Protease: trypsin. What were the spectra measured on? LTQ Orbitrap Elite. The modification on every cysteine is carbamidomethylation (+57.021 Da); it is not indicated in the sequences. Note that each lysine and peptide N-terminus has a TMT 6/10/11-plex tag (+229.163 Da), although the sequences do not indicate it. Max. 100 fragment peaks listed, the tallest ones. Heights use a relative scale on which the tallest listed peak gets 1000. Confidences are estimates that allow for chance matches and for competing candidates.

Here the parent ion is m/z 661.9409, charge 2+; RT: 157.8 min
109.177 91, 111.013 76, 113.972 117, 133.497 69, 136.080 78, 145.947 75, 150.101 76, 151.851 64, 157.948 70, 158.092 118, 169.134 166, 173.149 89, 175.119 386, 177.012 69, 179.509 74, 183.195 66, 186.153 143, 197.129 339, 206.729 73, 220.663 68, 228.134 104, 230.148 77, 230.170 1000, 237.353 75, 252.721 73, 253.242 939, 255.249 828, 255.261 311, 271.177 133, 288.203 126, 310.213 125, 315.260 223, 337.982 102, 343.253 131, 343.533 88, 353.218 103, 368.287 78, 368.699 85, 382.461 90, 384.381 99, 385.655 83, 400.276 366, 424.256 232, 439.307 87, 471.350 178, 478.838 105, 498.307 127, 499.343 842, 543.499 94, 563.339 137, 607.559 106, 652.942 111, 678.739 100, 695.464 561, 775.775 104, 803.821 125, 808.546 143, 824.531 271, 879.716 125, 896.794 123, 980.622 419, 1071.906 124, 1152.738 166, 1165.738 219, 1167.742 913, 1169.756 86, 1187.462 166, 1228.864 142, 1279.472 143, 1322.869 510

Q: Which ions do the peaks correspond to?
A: 175.119 = y1+, 288.203 = y2+, 824.531 = y7+, 980.622 = y9+, 343.253 = b1+, 400.276 = b2+, 499.343 = b3+, 695.464 = b5+, 808.546 = b6+, 158.092 = y1-NH3+, 271.177 = y2-NH3+, 498.307 = y4-NH3+, 315.260 = a1+, 471.350 = a3+, 1322.869 = parent+, 310.213 = PVI internal, 353.218 = GVPV internal, 424.256 = PVIN internal, 230.170 = cleaved tag

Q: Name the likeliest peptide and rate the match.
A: {"LGVPVINLLR": "confident, 99%"}

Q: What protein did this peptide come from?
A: glucuronosyltransferase (A0A3Q2GNB6), residues 194 to 203; number of other genes with the same peptide: 8.

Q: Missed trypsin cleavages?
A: No site was missed.